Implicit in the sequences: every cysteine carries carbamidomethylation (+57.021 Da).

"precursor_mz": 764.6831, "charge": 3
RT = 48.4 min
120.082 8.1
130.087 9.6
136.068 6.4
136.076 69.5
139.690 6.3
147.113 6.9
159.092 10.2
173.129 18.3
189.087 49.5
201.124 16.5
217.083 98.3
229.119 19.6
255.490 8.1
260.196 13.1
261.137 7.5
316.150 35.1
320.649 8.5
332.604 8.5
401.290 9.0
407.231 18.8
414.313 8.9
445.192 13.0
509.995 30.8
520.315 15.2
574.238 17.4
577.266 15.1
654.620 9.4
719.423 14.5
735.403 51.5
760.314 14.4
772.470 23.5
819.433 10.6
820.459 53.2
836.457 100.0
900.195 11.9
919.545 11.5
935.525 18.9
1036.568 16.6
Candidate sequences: {"SEVEEWSDMYTVTSQLM(ox)LK": "99%"}
Elemental formula: C99H154N22O36S2
Calculated monoisotopic mass: 2291.0338 Da
Error: -2.7 ppm
Protein match: Cell adhesion molecule 1 (CADM1, Q9BY67)
Location: 190-208
Organism: Homo sapiens
Neutral mass: 2291.027 Da
Residues the ladder does not order: S1-E2, S7-Y10, S14-Q15
Assigned peaks:
y1-17: 130.087
Y immonium: 136.076
y1: 147.113
W immonium: 159.092
internal-TV-28: 173.129
a2: 189.087
internal-TV: 201.124
b2: 217.083
internal-EV: 229.119
y2: 260.196
b3: 316.150
y3: 407.231
b4: 445.192
y4: 520.315
b5: 574.238
y6: 735.403
b6: 760.314
y7-17: 819.433
y7: 836.457
y8: 935.525
y9: 1036.568

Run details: The material is from Homo sapiens. enzyme=trypsin. Dissociation method: HCD.